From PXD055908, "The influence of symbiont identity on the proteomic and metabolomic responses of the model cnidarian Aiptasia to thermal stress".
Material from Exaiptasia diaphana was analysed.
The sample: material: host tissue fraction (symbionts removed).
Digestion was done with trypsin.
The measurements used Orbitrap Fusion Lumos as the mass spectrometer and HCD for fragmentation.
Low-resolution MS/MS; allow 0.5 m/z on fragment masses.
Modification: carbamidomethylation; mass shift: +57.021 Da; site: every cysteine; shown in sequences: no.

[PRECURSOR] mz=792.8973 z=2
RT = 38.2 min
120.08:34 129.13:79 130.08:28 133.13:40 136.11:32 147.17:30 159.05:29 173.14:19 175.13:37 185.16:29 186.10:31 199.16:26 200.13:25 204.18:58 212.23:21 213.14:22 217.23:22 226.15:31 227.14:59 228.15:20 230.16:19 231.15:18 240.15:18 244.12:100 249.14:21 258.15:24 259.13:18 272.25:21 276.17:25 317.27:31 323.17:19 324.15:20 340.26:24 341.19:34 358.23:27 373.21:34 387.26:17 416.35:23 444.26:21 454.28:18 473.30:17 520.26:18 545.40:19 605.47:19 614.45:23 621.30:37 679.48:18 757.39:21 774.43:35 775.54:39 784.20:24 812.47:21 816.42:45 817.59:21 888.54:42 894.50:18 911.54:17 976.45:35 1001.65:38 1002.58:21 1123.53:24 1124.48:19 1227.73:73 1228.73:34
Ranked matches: {"DQNPELNTQEVIGK": 0.99}
Formula: C66H109N19O26
Monoisotopic mass: 1583.7791 Da
Precursor error: +0.6 ppm
Source protein: HMG box domain-containing protein (A0A913WQK3)
Protein positions: 137-150
Organism: Exaiptasia diaphana
Observed mass: 1583.780 Da
Order taken from the database: D1-Q2, P4-E5, T8-Q9
Assigned peaks:
147.17  y1
204.18  y2
317.27  y3
416.35  y4
545.40  y5
774.43  y7
888.54  y8
1001.65  y9
1227.73  y11
614.45  y11^2
244.12  b2
358.23  b3
129.13  y1-18
186.10  y2-18
226.15  b2-18
227.14  b2-17
340.26  b3-18
341.19  b3-17
679.48  b6-18
894.50  b8-18
784.20  precursor-18^2
1002.58  y9 M+1
1228.73  y11 M+1